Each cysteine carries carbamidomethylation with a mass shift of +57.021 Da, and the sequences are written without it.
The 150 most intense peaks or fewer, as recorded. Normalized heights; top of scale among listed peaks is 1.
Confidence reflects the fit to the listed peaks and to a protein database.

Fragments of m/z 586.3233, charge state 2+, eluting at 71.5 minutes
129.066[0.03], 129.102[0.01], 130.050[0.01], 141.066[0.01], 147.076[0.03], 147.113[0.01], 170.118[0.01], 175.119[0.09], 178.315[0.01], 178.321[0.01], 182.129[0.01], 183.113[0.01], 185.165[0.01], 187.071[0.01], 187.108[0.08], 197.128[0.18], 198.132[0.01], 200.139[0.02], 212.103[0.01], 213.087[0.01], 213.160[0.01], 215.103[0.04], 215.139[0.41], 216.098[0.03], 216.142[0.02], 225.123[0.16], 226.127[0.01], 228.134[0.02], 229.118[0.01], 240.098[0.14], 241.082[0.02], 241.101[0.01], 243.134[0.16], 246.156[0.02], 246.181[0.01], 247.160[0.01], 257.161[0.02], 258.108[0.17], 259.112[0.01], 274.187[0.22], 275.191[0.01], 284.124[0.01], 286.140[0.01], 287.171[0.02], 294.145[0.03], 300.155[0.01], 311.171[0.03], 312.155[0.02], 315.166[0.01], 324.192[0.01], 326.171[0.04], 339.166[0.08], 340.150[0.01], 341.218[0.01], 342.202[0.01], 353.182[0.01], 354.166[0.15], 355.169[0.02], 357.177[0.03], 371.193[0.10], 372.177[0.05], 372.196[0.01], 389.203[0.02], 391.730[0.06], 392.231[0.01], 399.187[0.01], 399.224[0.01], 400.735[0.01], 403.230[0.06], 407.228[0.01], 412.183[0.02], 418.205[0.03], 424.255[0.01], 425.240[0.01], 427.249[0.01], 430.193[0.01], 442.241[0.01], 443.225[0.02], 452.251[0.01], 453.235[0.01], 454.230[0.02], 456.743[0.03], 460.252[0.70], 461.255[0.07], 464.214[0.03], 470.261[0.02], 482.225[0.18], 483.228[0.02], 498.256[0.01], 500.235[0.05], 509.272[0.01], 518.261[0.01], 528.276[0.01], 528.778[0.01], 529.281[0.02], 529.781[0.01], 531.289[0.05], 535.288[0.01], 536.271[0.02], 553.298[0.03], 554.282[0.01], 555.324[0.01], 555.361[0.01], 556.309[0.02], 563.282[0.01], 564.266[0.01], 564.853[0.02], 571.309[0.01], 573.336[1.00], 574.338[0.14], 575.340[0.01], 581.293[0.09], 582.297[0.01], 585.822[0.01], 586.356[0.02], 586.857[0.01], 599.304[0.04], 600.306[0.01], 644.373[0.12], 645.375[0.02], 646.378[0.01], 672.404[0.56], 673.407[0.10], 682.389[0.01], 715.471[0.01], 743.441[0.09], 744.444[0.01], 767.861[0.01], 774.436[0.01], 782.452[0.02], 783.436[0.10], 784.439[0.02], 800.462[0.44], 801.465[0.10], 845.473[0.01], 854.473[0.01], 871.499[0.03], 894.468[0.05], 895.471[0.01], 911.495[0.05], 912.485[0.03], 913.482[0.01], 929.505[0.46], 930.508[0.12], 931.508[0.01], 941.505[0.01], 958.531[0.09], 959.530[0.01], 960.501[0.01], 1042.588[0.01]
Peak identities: y1 175.119, y2 274.187, y3 403.230, y4 460.252, y5 573.336, y5++ 287.171, y6 672.404, y7 800.462, y7++ 400.735, y8 929.505, y9 1042.588, b2 243.134, b3 372.177, b4 500.235, b5 599.304, y2-NH3 257.161, y4-H2O 442.241, y4-NH3 443.225, y5-H2O 555.324, y5-NH3 556.309, y7-H2O 782.452, y7-NH3 783.436, y7-H2O++ 391.730, y8-H2O 911.495, y8-NH3 912.485, y8-NH3++ 456.743, b2-H2O 225.123, b3-H2O 354.166, b4-H2O 482.225, b5-H2O 581.293, a2 215.139, a5 571.309, internal VL-CO 185.165, internal GE 187.071, internal QV-CO 200.139, internal VL 213.160, internal QV 228.134, internal EV 229.118, internal EQ-H2O 240.098, internal EQ 258.108, internal GEV 286.140, internal LGE 300.155, internal EQV-H2O 339.166, internal QVL 341.218, internal LEQ-H2O 353.182, internal EQV 357.177, internal LEQ 371.193, internal VLGE 399.224, internal LEQV 470.261, a2 13C 216.142, b2-H2O 13C 226.127, internal EQ-H2O 13C 241.101, internal EQ 13C 259.112, y2 13C 275.191, b3-H2O 13C 355.169, internal LEQ 13C 372.196, y7-H2O++ 13C 392.231, y4 13C 461.255, b4-H2O 13C 483.228, y5 13C 574.338, y5 13C2 575.340, b5-H2O 13C 582.297, b5 13C 600.306, y6 13C 673.407, y7-NH3 13C 784.439, y7 13C 801.465, y8-NH3 13C 913.482, y8 13C 930.508, y8 13C2 931.508
Match: ELEQVLGEVR (highly likely)
Formula: C50H86N14O18 | Monoisotopic mass: 1170.6245 Da | Explained intensity: 80% | Bonds covered: 9 of 9 | Observed mass: 1170.632 Da | Residues the ladder does not order: none

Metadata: Sample details: organism: Homo sapiens; method: Orbitrap Fusion Lumos, trypsin digest, EThcD. Digestion was done with trypsin. Fragmentation | HCD.